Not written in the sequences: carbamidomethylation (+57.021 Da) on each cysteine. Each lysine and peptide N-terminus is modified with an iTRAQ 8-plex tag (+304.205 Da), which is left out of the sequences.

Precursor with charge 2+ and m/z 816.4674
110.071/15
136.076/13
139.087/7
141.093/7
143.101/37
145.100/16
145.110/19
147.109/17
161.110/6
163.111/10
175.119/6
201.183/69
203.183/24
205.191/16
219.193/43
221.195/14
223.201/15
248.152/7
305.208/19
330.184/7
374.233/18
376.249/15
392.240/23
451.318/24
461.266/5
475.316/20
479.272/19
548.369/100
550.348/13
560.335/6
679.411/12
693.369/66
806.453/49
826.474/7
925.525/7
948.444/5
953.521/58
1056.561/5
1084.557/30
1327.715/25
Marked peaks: 451.318: y1; 548.369: y2; 679.411: y3; 826.474: y4; 392.240: b1; 479.272: b2; 693.369: b4; 806.453: b5; 953.521: b6; 1084.557: b7; 461.266: b2-18; 560.335: b3-18; 550.348: a3; 925.525: a6; 1056.561: a7
Assignment: SSVDLFMPK 99%
Modifications: only the fixed ones
Calculated mass: 1630.9214 Da
Residues the ladder does not order: V3-D4

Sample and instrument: The protease used was trypsin. For these measurements the instrument was Q Exactive.